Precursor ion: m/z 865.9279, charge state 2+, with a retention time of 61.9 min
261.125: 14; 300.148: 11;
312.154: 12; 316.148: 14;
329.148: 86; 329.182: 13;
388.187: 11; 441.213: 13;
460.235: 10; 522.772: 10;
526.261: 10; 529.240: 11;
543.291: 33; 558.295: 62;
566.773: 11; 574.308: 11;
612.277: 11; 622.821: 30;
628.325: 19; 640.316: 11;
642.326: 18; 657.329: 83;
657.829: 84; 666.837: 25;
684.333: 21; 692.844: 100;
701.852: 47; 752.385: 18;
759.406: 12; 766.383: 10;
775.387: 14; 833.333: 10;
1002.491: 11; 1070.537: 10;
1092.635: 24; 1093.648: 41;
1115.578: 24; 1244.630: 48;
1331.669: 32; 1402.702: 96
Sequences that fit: {"ASLDRPFTNLESAFY": 0.99}
PTMs: none | Theoretical neutral mass: 1729.8312 Da | Error: +5.8 ppm | Matched intensity: 71% | Bond coverage: 7 of 14 | From protein: Dolichyl-diphosphooligosaccharide--protein glycosyltransferase subunit 2 (RPN2, P04844) | Position in protein: 39-53 | Observed mass: 1729.841 Da | Termini: one end was not made by the enzyme
Ions assigned:
692.844	b13-H2O++
1402.702	b13+
329.148	y2+
657.829	b12-NH3++
657.329	b12-H2O++
558.295	b10++
1244.630	b11+
701.852	b13++
543.291	b5+
1331.669	b12+
622.821	b11++
1115.578	b10+
316.148	int(SLD)
775.387	b14++
329.182	int(TNL)
1002.491	b9+
526.261	b5-NH3+
766.383	b14-H2O++

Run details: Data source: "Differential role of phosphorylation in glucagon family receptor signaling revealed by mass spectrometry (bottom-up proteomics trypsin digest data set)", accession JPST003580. The sample was taken from Homo sapiens. Conditions of this sample: strain: FreeStyle 293-F; material: cells; treatment: vehicle (DMSO); time: 10 min. Enzymatic digestion was performed using trypsin.